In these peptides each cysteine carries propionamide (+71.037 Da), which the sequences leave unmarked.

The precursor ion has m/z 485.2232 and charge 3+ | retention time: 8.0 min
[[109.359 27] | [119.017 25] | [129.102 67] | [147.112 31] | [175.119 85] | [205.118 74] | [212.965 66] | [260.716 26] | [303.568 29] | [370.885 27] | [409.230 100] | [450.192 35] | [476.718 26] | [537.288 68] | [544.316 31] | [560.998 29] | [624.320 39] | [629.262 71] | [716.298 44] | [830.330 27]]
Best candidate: RGGEDGGSNSGAPHR
Estimated probability: 0.90
Mods: none
Chemical formula: C55H88N24O23
Theoretical neutral mass: 1452.6454 Da
Precursor error: +1.6 ppm
Share of listed intensity explained: 55%
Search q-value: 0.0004
From protein: Acyl-CoA-binding domain-containing protein 5 (ACBD5, P07106)
Stretches of unproven order: R1-G7, G11-A12, P13-H14
Annotated peaks:
[[109.359 27] "?" | [119.017 25] "?" | [129.102 67] "?" | [147.112 31] "?" | [175.119 85] "y1" | [205.118 74] "y3++" | [212.965 66] "?" | [260.716 26] "?" | [303.568 29] "?" | [370.885 27] "?" | [409.230 100] "y3" | [450.192 35] "?" | [476.718 26] "?" | [537.288 68] "y5" | [544.316 31] "?" | [560.998 29] "?" | [624.320 39] "y6" | [629.262 71] "b7" | [716.298 44] "b8" | [830.330 27] "b9"]

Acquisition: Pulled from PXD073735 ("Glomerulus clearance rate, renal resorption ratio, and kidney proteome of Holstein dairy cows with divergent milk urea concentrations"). The sample under study is from Bos taurus. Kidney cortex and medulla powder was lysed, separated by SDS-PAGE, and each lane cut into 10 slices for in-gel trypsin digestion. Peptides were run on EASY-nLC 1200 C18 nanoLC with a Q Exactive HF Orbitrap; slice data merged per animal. Sample conditions: strain: German Holstein; material: kidney cortex and medulla; medium: total mixed ration, 15% crude protein. Proteins were proteolysed with trypsin. Spectra from Q Exactive HF.